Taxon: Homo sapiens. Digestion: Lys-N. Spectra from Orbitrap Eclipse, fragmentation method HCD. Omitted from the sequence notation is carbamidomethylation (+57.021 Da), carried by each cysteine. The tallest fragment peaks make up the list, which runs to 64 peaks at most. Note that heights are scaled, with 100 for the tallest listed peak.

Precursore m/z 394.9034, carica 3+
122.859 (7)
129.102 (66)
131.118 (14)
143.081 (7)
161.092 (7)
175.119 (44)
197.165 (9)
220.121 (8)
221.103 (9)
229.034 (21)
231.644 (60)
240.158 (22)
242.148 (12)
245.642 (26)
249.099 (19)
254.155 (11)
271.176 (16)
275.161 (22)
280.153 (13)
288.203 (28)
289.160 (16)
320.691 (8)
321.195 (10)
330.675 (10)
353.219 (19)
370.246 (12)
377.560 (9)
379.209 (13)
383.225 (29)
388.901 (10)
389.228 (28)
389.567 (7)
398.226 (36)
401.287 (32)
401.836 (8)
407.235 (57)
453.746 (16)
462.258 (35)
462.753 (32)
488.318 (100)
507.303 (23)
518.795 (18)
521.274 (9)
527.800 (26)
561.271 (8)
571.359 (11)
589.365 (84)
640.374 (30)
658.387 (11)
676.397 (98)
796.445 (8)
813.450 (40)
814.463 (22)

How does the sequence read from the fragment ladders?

The uncharged mass of the precursor at m/z 394.9034 (3+) is 1181.688 Da.

The y ladder begins at 19.018 (water plus a proton) and is read from the C-terminus:
y1 175.119: +156.101 = R
y2 288.203: +113.084 = L/I
y3 401.287: +113.084 = L/I
y4 488.318: +87.031 = S
y5 589.365: +101.047 = T
y6 676.397: +87.032 = S
y7 813.450: +137.053 = H
Spacing between the final y ion and MH+: 369.25 = a gap of unknown composition

Beginning at a proton (1.007), read the b ions from the N-terminus:
b ion 370.246: +369.239 = a gap of unknown composition
b ion 507.303: +137.057 = H

Combined: <369.239>HSTSLLR. These steps give only the mass of each gap. I and L are not distinguished.

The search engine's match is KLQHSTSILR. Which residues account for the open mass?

369.239 = KLQ (calculated 369.238)
Whole peptide: calculated 1181.688 Da, measured 1181.688.

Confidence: near certain
Matched peaks: 175.119 [y1]; 288.203 [y2]; 401.287 [y3]; 488.318 [y4]; 589.365 [y5]; 676.397 [y6]; 813.450 [y7]; 407.235 [y7²⁺]; 527.800 [y9²⁺]; 370.246 [b3]; 507.303 [b4]; 254.155 [b4²⁺]; 271.176 [y2-NH3]; 571.359 [y5-H2O]; 658.387 [y6-H2O]; 398.226 [y7-H2O²⁺]; 462.258 [y8-H2O²⁺]; 462.753 [y8-NH3²⁺]; 518.795 [y9-H2O²⁺]; 353.219 [b3-NH3]; 245.642 [b4-NH3²⁺]; 289.160 [b5-NH3²⁺]; 388.901 [p-H2O³⁺]; 389.228 [p-NH3³⁺]; 242.148 [int LQ]; 379.209 [int LQH]